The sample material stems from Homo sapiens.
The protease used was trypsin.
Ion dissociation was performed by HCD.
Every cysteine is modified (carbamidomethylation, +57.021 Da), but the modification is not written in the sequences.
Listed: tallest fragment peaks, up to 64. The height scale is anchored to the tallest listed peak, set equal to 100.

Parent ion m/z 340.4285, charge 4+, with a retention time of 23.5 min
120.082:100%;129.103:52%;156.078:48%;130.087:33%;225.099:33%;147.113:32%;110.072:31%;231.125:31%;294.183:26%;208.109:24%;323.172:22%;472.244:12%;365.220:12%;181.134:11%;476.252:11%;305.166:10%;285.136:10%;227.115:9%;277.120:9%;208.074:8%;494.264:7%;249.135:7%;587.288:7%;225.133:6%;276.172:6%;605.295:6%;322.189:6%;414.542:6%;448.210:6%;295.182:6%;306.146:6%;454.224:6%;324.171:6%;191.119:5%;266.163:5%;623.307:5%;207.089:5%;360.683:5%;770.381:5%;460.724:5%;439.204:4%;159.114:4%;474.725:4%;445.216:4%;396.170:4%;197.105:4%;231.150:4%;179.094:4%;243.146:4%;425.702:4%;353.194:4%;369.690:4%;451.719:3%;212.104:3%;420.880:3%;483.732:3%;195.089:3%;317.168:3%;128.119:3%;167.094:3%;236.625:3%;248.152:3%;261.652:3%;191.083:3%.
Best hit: VSHKHFEEAFK (99%)
Modifications: none
Molecular formula: C63H91N17O17
Share of listed intensity explained: 48%
Cleavages seen: 8 of 10
Protein match: Nuclear valosin-containing protein-like (NVL, O15381)
Order not fixed by the main ion series: V1-H3
Interpreted peaks: 147.11 -> y1; 294.18 -> y2; 365.22 -> y3; 494.26 -> y4; 623.31 -> y5; 770.38 -> y6; 454.22 -> y7²⁺; 324.17 -> b3; 129.10 -> y1-H2O; 130.09 -> y1-NH3; 276.17 -> y2-H2O; 476.25 -> y4-H2O; 605.30 -> y5-H2O; 445.22 -> y7-H2O²⁺; 159.11 -> a2; 353.19 -> int. SHK; 110.07 -> H immonium; 120.08 -> F immonium